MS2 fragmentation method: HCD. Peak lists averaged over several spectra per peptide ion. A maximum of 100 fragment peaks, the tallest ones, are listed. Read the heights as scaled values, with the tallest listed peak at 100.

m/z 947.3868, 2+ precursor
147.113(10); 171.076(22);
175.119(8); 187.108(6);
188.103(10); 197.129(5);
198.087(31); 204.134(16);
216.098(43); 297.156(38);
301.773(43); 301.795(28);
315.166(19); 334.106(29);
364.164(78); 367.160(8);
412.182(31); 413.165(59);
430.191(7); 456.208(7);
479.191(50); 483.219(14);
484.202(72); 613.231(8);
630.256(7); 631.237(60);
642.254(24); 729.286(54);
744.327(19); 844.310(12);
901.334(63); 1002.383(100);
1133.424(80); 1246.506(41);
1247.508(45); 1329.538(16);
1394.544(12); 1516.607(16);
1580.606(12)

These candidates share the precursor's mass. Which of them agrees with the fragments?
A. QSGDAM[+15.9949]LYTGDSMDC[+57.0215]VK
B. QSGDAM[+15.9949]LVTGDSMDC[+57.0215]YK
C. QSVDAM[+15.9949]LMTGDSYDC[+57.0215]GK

C, sequence QSVDAM[+15.9949]LMTGDSYDC[+57.0215]GK. Per candidate, the matched b and y ions number 2 for A, 2 for B and 14 for C.

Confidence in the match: 99%
Ion assignments: y9 at 1002.383, y10 at 1133.424, y3 at 364.164, b5-NH3 at 484.202, y8 at 901.334, b6-NH3 at 631.237, b4-NH3 at 413.165, y6 at 729.286, y4 at 479.191, y11 13C at 1247.508, b2 at 216.098, y11 at 1246.506, b3-H2O at 297.156, b4-H2O at 412.182, b2-H2O at 198.087, int DAM[+15.9949] at 334.106, y5 at 642.254, b3 at 315.166, b7-NH3 at 744.327, y12-CH4SO at 1329.538, y2 at 204.134, b5-H2O at 483.219, y7 at 844.310, a2 at 188.103, y1 at 147.113, b4 at 430.191, b6-H2O at 630.256, y2-NH3 at 187.108